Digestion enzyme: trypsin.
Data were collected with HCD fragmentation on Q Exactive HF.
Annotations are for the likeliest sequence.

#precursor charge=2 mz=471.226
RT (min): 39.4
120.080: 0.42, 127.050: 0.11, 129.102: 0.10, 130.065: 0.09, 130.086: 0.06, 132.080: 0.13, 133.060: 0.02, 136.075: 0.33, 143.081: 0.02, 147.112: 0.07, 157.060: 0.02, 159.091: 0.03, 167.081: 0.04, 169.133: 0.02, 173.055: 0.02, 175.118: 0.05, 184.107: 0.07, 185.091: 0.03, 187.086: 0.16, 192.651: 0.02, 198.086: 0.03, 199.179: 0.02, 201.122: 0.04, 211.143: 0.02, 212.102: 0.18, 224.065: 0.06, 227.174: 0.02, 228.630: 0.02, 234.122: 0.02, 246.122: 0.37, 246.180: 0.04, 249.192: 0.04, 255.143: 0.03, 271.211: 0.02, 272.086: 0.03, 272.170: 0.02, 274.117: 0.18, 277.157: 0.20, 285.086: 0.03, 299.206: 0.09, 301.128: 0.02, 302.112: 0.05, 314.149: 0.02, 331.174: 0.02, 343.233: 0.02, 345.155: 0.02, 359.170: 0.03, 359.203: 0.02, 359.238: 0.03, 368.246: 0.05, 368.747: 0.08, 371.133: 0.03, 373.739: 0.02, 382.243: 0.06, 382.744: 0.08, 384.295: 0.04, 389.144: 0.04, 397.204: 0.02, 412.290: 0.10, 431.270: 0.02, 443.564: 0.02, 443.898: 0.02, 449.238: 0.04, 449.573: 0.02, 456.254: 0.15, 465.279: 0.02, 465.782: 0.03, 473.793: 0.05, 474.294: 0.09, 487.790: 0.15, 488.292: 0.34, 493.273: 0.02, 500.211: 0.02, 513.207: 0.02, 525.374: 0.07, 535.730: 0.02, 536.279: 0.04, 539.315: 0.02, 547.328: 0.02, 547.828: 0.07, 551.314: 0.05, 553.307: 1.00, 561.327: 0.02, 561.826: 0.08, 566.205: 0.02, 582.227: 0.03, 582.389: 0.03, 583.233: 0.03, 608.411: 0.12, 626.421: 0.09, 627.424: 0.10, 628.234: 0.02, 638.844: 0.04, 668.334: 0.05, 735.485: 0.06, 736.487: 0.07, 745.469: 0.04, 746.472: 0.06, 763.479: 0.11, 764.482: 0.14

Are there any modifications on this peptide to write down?
Modifications to report: none.

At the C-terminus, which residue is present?
The residue is arginine (R).

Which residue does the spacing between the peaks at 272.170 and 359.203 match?
The match is serine (S): gap 87.033, residue mass 87.032.

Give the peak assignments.
175.118: y1 +R
272.170: y2 +P
359.203: y3 +S
456.254: y4 +P
228.630: y4^2
553.307: y5 +P
277.157: y5^2
668.334: y6 +D
274.117: b2 +SW
389.144: b3 +D
255.143: y2-NH3
536.279: y5-NH3
371.133: b3-H2O
246.122: a2
159.091: immonium W

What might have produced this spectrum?
SWDPPSPR (prob. 0.99)

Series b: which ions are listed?
b2 and b3.

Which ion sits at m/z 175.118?
Peak m/z 175.118 -> y1: the last residue (R), charge 1+.